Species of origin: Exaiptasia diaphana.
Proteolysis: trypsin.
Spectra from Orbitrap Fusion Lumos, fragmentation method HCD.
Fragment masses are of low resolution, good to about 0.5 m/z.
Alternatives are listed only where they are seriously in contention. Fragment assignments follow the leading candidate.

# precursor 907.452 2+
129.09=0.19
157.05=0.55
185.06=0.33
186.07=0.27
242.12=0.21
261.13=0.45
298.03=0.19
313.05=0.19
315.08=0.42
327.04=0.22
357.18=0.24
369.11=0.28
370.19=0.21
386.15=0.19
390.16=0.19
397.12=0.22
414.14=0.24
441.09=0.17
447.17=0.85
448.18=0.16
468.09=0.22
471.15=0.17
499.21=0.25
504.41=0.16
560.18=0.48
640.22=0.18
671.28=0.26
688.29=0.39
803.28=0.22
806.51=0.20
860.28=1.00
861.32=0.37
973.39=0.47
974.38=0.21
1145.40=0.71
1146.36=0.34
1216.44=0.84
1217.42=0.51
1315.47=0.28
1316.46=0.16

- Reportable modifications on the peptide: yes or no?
  Yes: carbamidomethylation on D8.

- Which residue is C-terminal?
  Lysine, symbol K.

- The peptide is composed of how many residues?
  A total of 18 residues.

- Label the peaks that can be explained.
  y3+ +GGK = 261.13 | y4+ +E = 390.16 | y5+ +G = 447.17 | y6+ +L = 560.18 | y7+ +Q = 688.29 | y8+ +D = 803.28 | y9+ +G = 860.28 | y10+ +L = 973.39 | y11+ +D(cam) = 1145.40 | y12+ +A = 1216.44 | y13+ +V = 1315.47 | b2+ +AL = 185.06 | b3+ +Q = 313.05 | b5+ +GE = 499.21 | y1-H2O+ = 129.09 | y7-NH3+ = 671.28 | y16-H2O++ = 806.51 | a2+ = 157.05 | a5+ = 471.15 | y5+ M+1 = 448.18 | y9+ M+1 = 861.32 | y10+ M+1 = 974.38 | y11+ M+1 = 1146.36 | y12+ M+1 = 1217.42 | y13+ M+1 = 1316.46

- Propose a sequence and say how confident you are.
  ALQGEVAD(cam)LGDQLGEGGK
Probability: 90%

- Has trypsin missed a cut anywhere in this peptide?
  None present.

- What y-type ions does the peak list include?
  y3, y4, y5, y6, y7, y8, y9, y10, y11, y12 and y13.